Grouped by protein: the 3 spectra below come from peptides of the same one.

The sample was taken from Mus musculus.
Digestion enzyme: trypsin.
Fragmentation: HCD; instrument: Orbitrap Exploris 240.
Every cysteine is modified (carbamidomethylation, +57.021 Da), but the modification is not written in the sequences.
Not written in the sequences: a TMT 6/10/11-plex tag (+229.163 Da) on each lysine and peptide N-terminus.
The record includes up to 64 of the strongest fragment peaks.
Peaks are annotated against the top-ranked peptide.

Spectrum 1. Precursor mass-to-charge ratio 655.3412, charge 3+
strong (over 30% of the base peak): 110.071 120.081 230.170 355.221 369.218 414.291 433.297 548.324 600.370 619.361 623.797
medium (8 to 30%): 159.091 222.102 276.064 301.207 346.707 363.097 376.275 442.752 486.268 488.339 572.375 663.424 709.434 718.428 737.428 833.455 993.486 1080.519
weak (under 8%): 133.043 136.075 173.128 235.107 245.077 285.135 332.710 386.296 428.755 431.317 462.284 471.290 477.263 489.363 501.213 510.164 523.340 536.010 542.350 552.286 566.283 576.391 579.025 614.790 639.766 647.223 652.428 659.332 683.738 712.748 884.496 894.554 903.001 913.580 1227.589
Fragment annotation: 376.28 [y1], 433.30 [y2], 548.32 [y3], 619.36 [y4], 718.43 [y5], 833.46 [y6], 993.49 [y7], 1080.52 [y8], 1227.59 [y9], 301.21 [b1], 414.29 [b2], 600.37 [b3], 737.43 [b4], 369.22 [b4^2], 884.50 [b5], 442.75 [b5^2], 486.27 [b6^2], 566.28 [b7^2], 623.80 [b8^2], 477.26 [b6-H2O^2], 614.79 [b8-H2O^2], 386.30 [a2], 572.38 [a3], 709.43 [a4], 235.11 [int. FS], 276.06 [int. CD], 285.14 [int. HF], 363.10 [int. SCD], 510.16 [int. FSCD], 110.07 [imm H], 120.08 [imm F], 133.04 [imm C(cam)], 159.09 [imm W], 230.17 [intact tag]
Likeliest peptide: ALWHFSCDVADGK (confidence 99%)

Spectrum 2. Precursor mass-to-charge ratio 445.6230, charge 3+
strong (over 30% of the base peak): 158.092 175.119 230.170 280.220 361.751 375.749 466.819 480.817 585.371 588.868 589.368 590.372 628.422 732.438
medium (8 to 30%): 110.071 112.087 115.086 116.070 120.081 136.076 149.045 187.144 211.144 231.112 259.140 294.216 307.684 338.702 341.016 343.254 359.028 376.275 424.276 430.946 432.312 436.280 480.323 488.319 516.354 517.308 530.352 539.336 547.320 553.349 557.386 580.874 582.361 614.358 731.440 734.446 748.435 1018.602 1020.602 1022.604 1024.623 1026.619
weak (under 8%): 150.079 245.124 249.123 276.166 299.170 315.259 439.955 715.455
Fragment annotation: 175.12 [y1], 276.17 [y2], 488.32 [y4], 585.37 [y5], 748.44 [y6], 294.22 [b1^2], 375.75 [b2^2], 424.28 [b3^2], 480.82 [b4^2], 530.35 [b5^2], 580.87 [b6^2], 158.09 [y1-NH3], 259.14 [y2-NH3], 112.09 [imm R-NH3], 136.08 [imm Y], 230.17 [intact tag]
Likeliest peptide: KYPLVTR (confidence 99%)

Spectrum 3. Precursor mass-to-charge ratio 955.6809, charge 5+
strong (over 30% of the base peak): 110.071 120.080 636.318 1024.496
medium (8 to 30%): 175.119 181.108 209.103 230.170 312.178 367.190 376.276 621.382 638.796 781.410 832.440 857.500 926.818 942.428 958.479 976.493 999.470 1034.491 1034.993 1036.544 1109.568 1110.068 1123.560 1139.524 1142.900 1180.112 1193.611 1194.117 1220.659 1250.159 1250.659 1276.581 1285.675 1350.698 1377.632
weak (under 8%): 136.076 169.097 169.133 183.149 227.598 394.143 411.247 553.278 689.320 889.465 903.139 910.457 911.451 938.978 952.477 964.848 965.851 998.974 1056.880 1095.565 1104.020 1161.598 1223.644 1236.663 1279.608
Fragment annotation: 175.12 [y1], 312.18 [y2], 411.25 [y3], 621.38 [y5], 781.41 [y6], 910.46 [y7], 1024.50 [y8], 1139.52 [y9], 1276.58 [y10], 638.80 [y10^2], 1377.63 [y11], 689.32 [y11^2], 942.43 [y15^2], 998.97 [y16^2], 1034.49 [y17^2], 636.32 [b4], 832.44 [b6], 889.47 [b7], 976.49 [b8], 1123.56 [b9], 1350.70 [b11], 938.98 [b15^2], 1109.57 [b18^2], 1193.61 [b20^2], 1250.16 [b21^2], 1285.68 [b22^2], 903.14 [b23^3], 926.82 [b24^3], 1095.57 [b28^3], 958.48 [b8-H2O], 169.10 [int. PA], 181.11 [int. AH-CO], 209.10 [int. AH], 394.14 [int. FMD], 110.07 [imm H], 120.08 [imm F], 136.08 [imm Y], 230.17 [intact tag], 999.47 [y16^2 isotope], 1034.99 [y17^2 isotope], 1110.07 [b18^2 isotope], 1194.12 [b20^2 isotope], 1250.66 [b21^2 isotope]
Likeliest peptide: YGGEPVGSFVQPCLRPLMPAIAHALFMDITHDNECPIVHR (confidence 99%)

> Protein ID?
Glycogen debranching enzyme (Agl, F8VPN4).